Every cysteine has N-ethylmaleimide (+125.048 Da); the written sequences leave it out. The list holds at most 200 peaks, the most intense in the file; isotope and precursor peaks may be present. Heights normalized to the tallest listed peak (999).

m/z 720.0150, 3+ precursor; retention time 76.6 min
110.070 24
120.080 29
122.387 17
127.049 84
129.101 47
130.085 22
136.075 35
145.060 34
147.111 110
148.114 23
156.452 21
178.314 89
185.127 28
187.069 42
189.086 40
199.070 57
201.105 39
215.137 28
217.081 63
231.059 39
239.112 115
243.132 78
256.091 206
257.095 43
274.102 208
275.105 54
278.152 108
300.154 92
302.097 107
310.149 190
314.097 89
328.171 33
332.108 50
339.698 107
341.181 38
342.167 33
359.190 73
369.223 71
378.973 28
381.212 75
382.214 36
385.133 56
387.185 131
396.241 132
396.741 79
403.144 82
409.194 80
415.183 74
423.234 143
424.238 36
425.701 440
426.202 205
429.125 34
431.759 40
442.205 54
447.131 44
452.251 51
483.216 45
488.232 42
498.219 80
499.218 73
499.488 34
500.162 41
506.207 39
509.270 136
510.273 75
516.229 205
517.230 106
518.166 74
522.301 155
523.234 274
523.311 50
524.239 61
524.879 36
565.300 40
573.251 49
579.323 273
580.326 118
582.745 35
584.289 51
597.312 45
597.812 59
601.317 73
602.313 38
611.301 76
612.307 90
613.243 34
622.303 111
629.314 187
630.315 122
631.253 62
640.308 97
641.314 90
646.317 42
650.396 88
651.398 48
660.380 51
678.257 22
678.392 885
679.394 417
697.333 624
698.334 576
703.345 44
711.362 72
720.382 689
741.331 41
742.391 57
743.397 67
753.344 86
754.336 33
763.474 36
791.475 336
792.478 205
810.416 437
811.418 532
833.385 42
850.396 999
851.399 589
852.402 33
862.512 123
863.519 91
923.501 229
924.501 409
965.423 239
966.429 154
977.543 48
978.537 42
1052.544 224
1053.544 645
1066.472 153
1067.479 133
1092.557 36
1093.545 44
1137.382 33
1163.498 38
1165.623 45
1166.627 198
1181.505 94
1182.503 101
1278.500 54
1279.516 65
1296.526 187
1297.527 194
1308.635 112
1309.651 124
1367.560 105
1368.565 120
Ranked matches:
1. THAIVGVLADDTDPMVNMMK [99%]
Formula: C91H152N24O30S3; Calculated mass: 2157.0268 Da; Precursor error: -1.7 ppm; Share of listed intensity explained: 52%; Bond coverage: 18 of 19; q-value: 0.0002; Observed mass: 2157.023 Da; Residues the ladder does not order: T1-H2
Fragment annotation: imm H = 110.070 | y1-H2O = 129.101 | y1-NH3 = 130.085 | y1 = 147.111 | y1 isotope = 148.114 | int(AI) = 185.127 | int(AD) = 187.069 | int(DT-CO) = 189.086 | int(DT-H2O) = 199.070 | int(DT) = 217.081 | int(DD) = 231.059 | b2 = 239.112 | y2 = 278.152 | int(LAD) = 300.154 | int(ADD) = 302.097 | b3 = 310.149 | int(DDT-H2O) = 314.097 | int(DDT) = 332.108 | b7++ = 339.698 | b8++ = 396.241 | b8++ isotope = 396.741 | int(ADDT) = 403.144 | y3 = 409.194 | int(LADD) = 415.183 | b4 = 423.234 | b4 isotope = 424.238 | y7++ = 425.701 | y7++ isotope = 426.202 | b9++ = 431.759 | y8++ = 483.216 | y4-NH3 = 506.207 | b5 = 522.301 | y4 = 523.234 | y4 isotope = 524.239 | int(PMVNM) = 573.251 | b6 = 579.323 | b6 isotope = 580.326 | y10-NH3++ = 582.745 | b12++ = 597.312 | b12++ isotope = 597.812 | y5 = 622.303 | a7 = 650.396 | a7 isotope = 651.398 | b7-H2O = 660.380 | b7 = 678.392 | b7 isotope = 679.394 | b14++ = 703.345 | y6 = 753.344 | b8 = 791.475 | b8 isotope = 792.478 | y7 = 850.396 | y7 isotope = 851.399 | y7 2nd isotope = 852.402 | b9 = 862.512 | b9 isotope = 863.519 | y8 = 965.423 | y8 isotope = 966.429 | b10 = 977.543 | y9 = 1066.472 | y9 isotope = 1067.479 | b11 = 1092.557 | y10-H2O = 1163.498 | y10 = 1181.505 | y10 isotope = 1182.503 | y11-H2O = 1278.500 | y11 = 1296.526 | y11 isotope = 1297.527 | b13 = 1308.635 | y12 = 1367.560 | y12 isotope = 1368.565

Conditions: The study's record names Yarrowia lipolytica and Rhodotorula toruloides. Conditions of this sample: strain: IFO0880; material: cells; method: label-free data-dependent acquisition, Orbitrap Fusion Lumos. Protein cleavage by trypsin. The peptide ions were fragmented by HCD.